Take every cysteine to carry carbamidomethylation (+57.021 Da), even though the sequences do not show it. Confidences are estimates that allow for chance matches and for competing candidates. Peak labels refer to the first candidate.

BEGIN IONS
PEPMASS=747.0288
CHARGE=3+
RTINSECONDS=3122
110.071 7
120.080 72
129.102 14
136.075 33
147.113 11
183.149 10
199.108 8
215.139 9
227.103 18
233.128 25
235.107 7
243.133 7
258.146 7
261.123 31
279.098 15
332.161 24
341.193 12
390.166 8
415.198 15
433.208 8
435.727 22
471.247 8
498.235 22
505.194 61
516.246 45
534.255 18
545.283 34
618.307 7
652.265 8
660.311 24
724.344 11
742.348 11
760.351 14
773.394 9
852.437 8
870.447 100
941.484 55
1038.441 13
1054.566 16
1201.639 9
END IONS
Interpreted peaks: y8 870.45, immonium F 120.08, PEYD internal 505.19, y9 941.48, b5-H2O 516.25, y5 545.28, immonium Y 136.08, b2 261.12, a2 233.13, y6 660.31, b3 332.16, y8++ 435.73, b5 534.26, PE internal 227.10, y10 1054.57, b4-H2O 415.20, YD internal 279.10, y1-H2O 129.10, b7 760.35, b9 1038.44, y3 341.19, y1 147.11, b7-H2O 742.35, y11 1201.64, y7 773.39, PEYDF internal 652.27, b4 433.21, PEY internal 390.17, y9++ 471.25, TP internal 199.11, y8-H2O 852.44, immonium H 110.07
Top hit: (+26.02)-YAATTPEYDFIAPIDGFGHK (high, 90%)
Modified residues: an acetaldehyde adduct on the N-terminus | Calculated mass: 2238.0633 Da | Precursor error: +0.6 ppm | Matched intensity: 90% | Backbone bonds with an ion: 14 of 19

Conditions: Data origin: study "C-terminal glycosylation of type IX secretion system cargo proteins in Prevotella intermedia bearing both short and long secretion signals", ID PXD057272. Biological source: Prevotella intermedia ATCC 25611 = DSM 20706. Experimental condition: strain: ATCC 25611; medium: brain-heart infusion and tryptic soy broth with hemin, vitamin K and cysteine; time: 24 h growth. Peptides were produced with trypsin as the protease. Data were collected on Orbitrap Fusion Lumos.